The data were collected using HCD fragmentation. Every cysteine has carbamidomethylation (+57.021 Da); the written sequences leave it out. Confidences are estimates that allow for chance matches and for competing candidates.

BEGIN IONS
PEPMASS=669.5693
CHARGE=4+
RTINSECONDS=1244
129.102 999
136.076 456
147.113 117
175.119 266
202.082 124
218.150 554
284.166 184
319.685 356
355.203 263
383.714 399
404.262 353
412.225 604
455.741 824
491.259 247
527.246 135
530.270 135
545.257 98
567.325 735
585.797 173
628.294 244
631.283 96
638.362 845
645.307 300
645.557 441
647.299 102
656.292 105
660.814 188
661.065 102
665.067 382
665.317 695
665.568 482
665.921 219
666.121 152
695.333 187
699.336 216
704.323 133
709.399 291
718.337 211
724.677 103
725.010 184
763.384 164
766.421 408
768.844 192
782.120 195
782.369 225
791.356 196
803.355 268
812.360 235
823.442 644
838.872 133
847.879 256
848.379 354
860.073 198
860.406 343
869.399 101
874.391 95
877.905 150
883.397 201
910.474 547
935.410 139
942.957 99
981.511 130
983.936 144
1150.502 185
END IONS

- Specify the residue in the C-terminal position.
  Arginine, symbol R.

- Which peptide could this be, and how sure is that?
  PPSTGSTYGSSQKEESAASGGAAYTKR (0.99)

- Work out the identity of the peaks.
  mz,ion
638.36,y5
455.74,y9++
567.33,y4
665.32,precursor-NH3++++
823.44,y8
412.23,y8++
910.47,y9
665.57,precursor-NH3++++ isotope
136.08,imm(Y)
645.56,y26++++ isotope
766.42,y7
383.71,y7++
665.07,precursor-H2O++++
319.69,y5++
848.38,b9
404.26,y3
860.41,y26+++ isotope
645.31,y26++++
709.40,y6
803.36,b16-H2O++
175.12,y1
355.20,y6++
847.88,b17++
491.26,y10++
628.29,b7
812.36,b16++
699.34,y14++
883.40,b18++
860.07,y26+++
791.36,b8
768.84,b15++
1150.50,b12
284.17,y4++
763.38,y15++
983.94,b21++
935.41,b10
527.25,b6
704.32,b14++
838.87,b17-H2O++
981.51,y10
202.08,internal SGG
942.96,y19++
631.28,b13-NH3++
874.39,b18-H2O++